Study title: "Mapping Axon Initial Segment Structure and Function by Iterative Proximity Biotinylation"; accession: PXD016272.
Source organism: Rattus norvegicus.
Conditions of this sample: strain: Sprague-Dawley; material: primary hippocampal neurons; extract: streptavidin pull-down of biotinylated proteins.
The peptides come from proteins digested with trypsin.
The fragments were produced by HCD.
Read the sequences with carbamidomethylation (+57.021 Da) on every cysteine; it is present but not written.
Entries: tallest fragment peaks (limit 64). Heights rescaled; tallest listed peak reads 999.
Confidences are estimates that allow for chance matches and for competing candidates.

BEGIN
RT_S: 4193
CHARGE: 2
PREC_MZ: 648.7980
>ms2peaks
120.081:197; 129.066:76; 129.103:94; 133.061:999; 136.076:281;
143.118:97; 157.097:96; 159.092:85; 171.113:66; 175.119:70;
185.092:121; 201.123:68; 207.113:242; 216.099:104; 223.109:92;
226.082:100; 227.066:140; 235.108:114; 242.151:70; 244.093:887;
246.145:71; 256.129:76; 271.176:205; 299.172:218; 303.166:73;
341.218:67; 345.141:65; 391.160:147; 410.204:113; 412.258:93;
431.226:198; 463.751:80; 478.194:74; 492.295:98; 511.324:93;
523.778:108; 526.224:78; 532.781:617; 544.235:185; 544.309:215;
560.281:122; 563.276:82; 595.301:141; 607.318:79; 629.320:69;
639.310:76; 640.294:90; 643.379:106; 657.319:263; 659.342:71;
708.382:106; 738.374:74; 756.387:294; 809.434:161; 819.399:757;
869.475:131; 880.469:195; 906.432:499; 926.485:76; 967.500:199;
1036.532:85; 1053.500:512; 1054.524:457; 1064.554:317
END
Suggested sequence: DQFSPDDFLGR
Probability correct: 0.99
Mods: none; Elemental formula: C57H81N15O20; Monoisotopic mass: 1295.5782 Da; Matched intensity: 32%; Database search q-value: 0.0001
Identified fragments: y1 175.119; y4 492.295; y5 607.318; y7 819.399; y7^2 410.204; y8 906.432; y9 1053.500; b2 244.093; b3 391.160; b4 478.194; b2-18 226.082; b2-17 227.066; a2 216.099; F immonium 120.081